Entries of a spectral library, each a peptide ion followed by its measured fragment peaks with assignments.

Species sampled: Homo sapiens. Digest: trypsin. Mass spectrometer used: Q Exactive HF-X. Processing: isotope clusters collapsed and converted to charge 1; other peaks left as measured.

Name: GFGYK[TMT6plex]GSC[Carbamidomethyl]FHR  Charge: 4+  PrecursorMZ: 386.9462
110.072	31	H immonium
112.087	6	R-NH3 immonium
116.017	6	?
119.049	5	?
120.081	89	F immonium
133.043	17	C(cam) immonium
136.076	100	Y immonium
145.061	5	int(GS)
156.077	5	?
156.593	7	y_2++
158.093	8	y_1-NH3
175.119	60	y_1
177.103	9	a_2
193.098	14	?
230.171	32	tag ion
252.146	7	?
259.198	9	?
285.135	6	int(FH)
287.082	8	?
287.192	47	?
294.168	5	y_2-H2O
295.152	7	y_2-NH3
312.179	42	y_2
347.204	5	?
406.266	27	?
434.261	39	?
459.247	33	y_3
463.288	10	?
491.283	69	?
602.251	9	y_4-NH3
619.278	28	y_4
626.352	28	?
654.347	16	?
671.373	14	?
706.310	17	y_5
745.321	7	y_6-H2O
763.332	40	y_6
821.452	9	b_6-H2O
839.463	6	b_6
891.427	8	?
Estimated confidence: confident, 99%